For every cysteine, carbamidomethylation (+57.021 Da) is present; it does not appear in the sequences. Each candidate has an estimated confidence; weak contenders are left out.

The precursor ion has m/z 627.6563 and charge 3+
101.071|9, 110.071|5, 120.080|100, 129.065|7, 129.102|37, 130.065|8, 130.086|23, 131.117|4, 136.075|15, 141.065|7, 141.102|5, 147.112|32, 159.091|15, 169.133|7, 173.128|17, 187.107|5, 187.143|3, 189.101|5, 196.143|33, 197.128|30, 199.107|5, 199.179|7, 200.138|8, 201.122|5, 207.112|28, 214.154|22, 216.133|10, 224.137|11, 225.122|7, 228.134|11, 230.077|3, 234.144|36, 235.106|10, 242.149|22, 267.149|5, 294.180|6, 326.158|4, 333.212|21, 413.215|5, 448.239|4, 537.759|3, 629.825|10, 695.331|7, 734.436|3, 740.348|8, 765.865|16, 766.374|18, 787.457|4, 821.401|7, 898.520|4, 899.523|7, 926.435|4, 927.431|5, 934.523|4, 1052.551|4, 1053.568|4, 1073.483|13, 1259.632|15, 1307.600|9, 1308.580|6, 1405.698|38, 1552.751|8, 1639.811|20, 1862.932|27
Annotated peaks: 120.08 = imm(F); 1405.70 = y11+; 129.10 = y1-H2O+; 234.14 = y2+; 147.11 = y1+; 207.11 = internal SF-CO; 130.09 = y1-NH3+; 214.15 = a2+; 242.15 = b2+; 333.21 = y3+; 1639.81 = y13+; 766.37 = b12-NH3++; 173.13 = internal LS-CO; 765.87 = b12-H2O++; 159.09 = imm(W); 224.14 = b2-H2O+; 629.83 = y10++; 235.11 = internal SF; 216.13 = y2-H2O+; 101.07 = a1+; 1552.75 = y12+; 225.12 = b2-NH3+; 201.12 = internal LS; 187.11 = internal VS; 448.24 = y4+
Sequences that fit: {"QLSFFWRPEEIDVSK": 0.99}
Mods: none | Elemental formula: C88H129N21O25 | Theoretical neutral mass: 1879.9468 Da | Explained intensity: 62% | Bond coverage: 8 of 14 | Residues the ladder does not order: Q1-L2, W6-I11

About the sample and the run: Enzyme: trypsin. MS/MS acquired on Q Exactive. Multiply charged fragments may be listed at their singly charged m/z, since the data were charge-deconvoluted.